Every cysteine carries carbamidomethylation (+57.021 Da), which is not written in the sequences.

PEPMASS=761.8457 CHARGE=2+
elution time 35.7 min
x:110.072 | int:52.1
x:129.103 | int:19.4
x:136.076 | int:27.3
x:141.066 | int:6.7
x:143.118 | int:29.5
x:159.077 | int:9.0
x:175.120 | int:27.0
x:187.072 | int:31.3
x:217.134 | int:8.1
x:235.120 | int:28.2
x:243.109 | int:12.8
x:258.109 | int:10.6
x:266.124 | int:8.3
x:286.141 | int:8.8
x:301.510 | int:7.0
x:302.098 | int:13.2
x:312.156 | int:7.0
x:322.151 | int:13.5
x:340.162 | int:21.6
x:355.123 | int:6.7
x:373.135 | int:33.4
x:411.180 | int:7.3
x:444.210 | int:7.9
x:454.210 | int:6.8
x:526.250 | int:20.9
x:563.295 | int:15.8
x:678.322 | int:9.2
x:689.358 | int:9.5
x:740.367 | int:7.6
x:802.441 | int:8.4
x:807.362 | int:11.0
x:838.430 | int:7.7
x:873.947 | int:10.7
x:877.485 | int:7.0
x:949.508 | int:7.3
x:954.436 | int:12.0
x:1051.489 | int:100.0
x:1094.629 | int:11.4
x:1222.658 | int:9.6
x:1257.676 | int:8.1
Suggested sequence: ADADVPFEDMKER (99%)
PTMs: none | Chemical formula: C64H99N17O24S | Theoretical neutral mass: 1521.6770 Da | Cleavages seen: 9 of 12 | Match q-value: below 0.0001
Peak labels: y1 175.120; y4 563.295; y5 678.322; y6 807.362; y7 954.436; y8 1051.489; y8^2+ 526.250; b2 187.072; b3 258.109; b4 373.135; b4-H2O 355.123; a2 159.077; int ADV 286.141; int DAD 302.098; int DVP 312.156

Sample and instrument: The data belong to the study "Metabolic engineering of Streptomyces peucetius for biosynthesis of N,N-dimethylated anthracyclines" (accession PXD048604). The sample comes from Streptomyces peucetius subsp. caesius. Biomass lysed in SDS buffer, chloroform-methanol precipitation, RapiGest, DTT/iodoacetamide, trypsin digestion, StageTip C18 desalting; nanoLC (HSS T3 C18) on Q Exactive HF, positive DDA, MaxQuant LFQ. Enzymatic digestion was performed using trypsin. Note that the data were acquired on Q Exactive HF with HCD fragmentation.